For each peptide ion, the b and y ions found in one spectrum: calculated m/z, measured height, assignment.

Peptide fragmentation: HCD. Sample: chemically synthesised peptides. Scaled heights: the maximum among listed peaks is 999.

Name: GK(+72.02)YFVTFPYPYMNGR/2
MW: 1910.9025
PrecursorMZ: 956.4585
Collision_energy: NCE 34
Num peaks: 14
175.119 180 y1
232.140 49 y2
258.145 543 b2
346.183 30 y3
421.208 333 b3
568.277 70 b4
737.340 284 y6
900.403 79 y7
997.456 999 y8
1144.524 401 y9
1245.572 685 y10
1344.641 227 y11
1491.709 150 y12
1654.772 90 y13

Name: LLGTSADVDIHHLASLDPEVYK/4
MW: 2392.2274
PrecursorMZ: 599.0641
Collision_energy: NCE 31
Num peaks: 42
147.113 437 y1
227.175 541 b2
284.197 75 b3
310.176 435 y2
318.174 261 y5++
385.245 65 b4
409.245 110 y3
538.287 75 y4
546.282 113 y14+++
617.648 39 y16+++
619.323 37 b18+++
635.340 999 y5
636.335 398 y11++
641.327 84 y17+++
658.341 86 b7
670.337 129 y18+++
686.865 21 b13++
695.360 3 b20+++
704.020 16 y19+++
704.865 141 y12++
723.027 19 y20+++
750.367 202 y6
760.722 30 y21+++
761.407 59 y13++
765.899 18 b15++
818.920 233 y14++
868.454 273 y15++
872.436 3 b9
879.955 7 b17++
925.968 343 y16++
928.481 12 b18++
950.483 190 y8
961.486 139 y17++
985.520 8 b10
1005.002 226 y18++
1021.520 217 y9
1042.537 12 b20++
1084.037 13 y20++
1134.604 107 y10
1271.663 88 y11
1408.722 7 y12
1850.928 6 y16

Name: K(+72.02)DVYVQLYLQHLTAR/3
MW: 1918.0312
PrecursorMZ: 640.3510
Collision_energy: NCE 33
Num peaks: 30
175.119 347 y1
246.156 63 y2
299.177 92 y5++
316.150 816 b2
347.204 148 y3
363.206 22 y6++
403.208 29 b6++
415.219 564 b3
419.748 63 y7++
460.288 294 y4
501.280 116 y8++
557.822 153 y9++
578.282 101 b4
597.347 512 y5
597.824 26 b9++
621.851 60 y10++
671.385 210 y11++
677.350 57 b5
725.405 561 y6
752.917 115 y12++
802.451 47 y13++
805.409 106 b6
838.489 701 y7
859.965 39 y14++
918.493 68 b7
1001.553 999 y8
1114.637 564 y9
1242.695 398 y10
1341.764 109 y11
1504.827 27 y12

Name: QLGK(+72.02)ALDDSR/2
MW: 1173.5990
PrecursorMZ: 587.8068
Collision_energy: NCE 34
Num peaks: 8
175.119 724 y1
242.150 94 b2
262.151 999 y2
377.178 668 y3
570.325 464 b5
676.326 206 y6
798.436 149 b7
933.464 103 y8

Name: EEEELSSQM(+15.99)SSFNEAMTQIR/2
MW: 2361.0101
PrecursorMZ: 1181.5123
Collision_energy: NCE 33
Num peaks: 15
175.119 618 y1
259.092 999 b2
288.203 264 y2
388.135 323 b3
416.262 294 y3
517.178 191 b4
517.309 545 y4
648.350 402 y5
719.387 637 y6
848.429 276 y7
962.472 432 y8
1109.541 410 y9
1196.573 388 y10
1283.605 736 y11
1430.640 132 y12

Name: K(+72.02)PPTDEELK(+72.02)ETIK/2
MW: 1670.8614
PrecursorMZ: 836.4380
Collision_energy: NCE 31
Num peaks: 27
147.113 763 y1
260.197 167 y2
298.176 367 b2
361.245 15 y3
395.229 97 b3
490.287 82 y4
491.740 17 b8++
496.277 82 b4
611.304 23 b5
639.327 81 y10++
687.854 267 y11++
690.403 53 y5
706.843 54 b11++
736.380 999 y12++
740.346 95 b6
803.487 107 y6
869.389 7 b7
932.530 83 y7
982.473 48 b8
1061.573 88 y8
1176.599 57 y9
1182.589 43 b9
1277.647 84 y10
1311.631 37 b10
1374.700 710 y11
1412.679 24 b11
1471.753 68 y12

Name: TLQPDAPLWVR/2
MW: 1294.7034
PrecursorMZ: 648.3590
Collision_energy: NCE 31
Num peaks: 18
175.119 234 y1
215.139 377 b2
274.187 44 y2
335.705 35 y5++
343.198 156 b3
371.224 61 y6++
440.250 5 b4
460.267 80 y3
477.264 101 y8++
541.293 13 y9++
555.277 4 b5
573.351 18 y4
670.404 313 y5
723.367 2 b7
741.441 401 y6
856.468 87 y7
953.520 999 y8
1081.579 132 y9

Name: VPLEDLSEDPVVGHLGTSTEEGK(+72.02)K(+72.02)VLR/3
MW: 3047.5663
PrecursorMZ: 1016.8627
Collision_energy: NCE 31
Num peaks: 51
175.119 205 y1
197.128 496 b2
288.203 68 y2
310.213 151 b3
387.271 25 y3
394.255 5 y5++
439.255 278 b4
554.282 266 b5
587.388 46 y4
645.849 7 y10++
667.366 152 b6
744.372 217 b14++
754.398 75 b7
781.425 7 y13++
787.504 31 y5
800.914 103 b15++
829.425 64 b16++
844.525 67 y6
849.955 82 y14++
878.465 150 y15++
879.949 42 b17++
883.441 97 b8
923.465 19 b18++
928.000 109 y16++
973.568 103 y7
977.534 10 y17++
998.468 477 b9
1026.060 999 y18++
1038.510 76 b20++
1083.574 108 y19++
1095.520 9 b10
1102.610 42 y8
1103.031 17 b21++
1148.095 203 y20++
1191.611 513 y21++
1194.589 51 b11
1203.658 145 y9
1231.600 54 b23++
1248.153 269 y22++
1290.690 101 y10
1293.657 12 b12
1305.667 318 y23++
1370.188 178 y24++
1391.738 84 y11
1426.730 227 y25++
1448.759 319 y12
1475.256 33 y26++
1561.843 96 y13
1600.822 7 b15
1755.924 109 y15
1854.992 18 y16

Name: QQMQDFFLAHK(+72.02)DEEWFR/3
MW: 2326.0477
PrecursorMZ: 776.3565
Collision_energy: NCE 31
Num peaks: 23
175.119 696 y1
257.124 186 b2
322.187 306 y2
508.267 385 y3
609.781 693 y8++
631.250 40 b5
637.309 308 y4
645.299 606 y9++
701.841 539 y10++
766.352 320 y5
775.375 199 y11++
848.910 537 y12++
881.379 999 y6
906.423 572 y13++
970.452 275 y14++
1003.441 76 b15++
1035.973 433 y15++
1081.495 894 y7
1218.554 889 y8
1289.591 503 y9
1402.675 422 y10
1549.743 46 y11
1811.839 161 y13